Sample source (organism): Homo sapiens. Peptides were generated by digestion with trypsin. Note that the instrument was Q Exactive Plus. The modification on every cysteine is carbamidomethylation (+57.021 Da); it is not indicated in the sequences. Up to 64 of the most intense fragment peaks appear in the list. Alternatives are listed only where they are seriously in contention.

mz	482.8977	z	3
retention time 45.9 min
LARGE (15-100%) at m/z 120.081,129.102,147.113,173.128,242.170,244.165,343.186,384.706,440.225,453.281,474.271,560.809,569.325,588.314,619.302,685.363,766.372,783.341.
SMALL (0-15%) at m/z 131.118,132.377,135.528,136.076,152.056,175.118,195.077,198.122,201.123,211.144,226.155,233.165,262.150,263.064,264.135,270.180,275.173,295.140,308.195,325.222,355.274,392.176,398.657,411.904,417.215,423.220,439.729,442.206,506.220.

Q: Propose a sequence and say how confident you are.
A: IKLQT[+79.9663]PNT[+79.9663]FPK (firm, 99%)

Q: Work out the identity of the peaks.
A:
120.08	immonium F
129.10	y1-H2O
147.11	y1
226.16	y2-H2O
233.17	b4-H2O++
242.17	b4++
244.17	y2
343.19	y6-H3PO4++
355.27	b3
392.18	y6++
474.27	y4-H3PO4
588.31	y5-H3PO4
685.36	y6-H3PO4
783.34	y6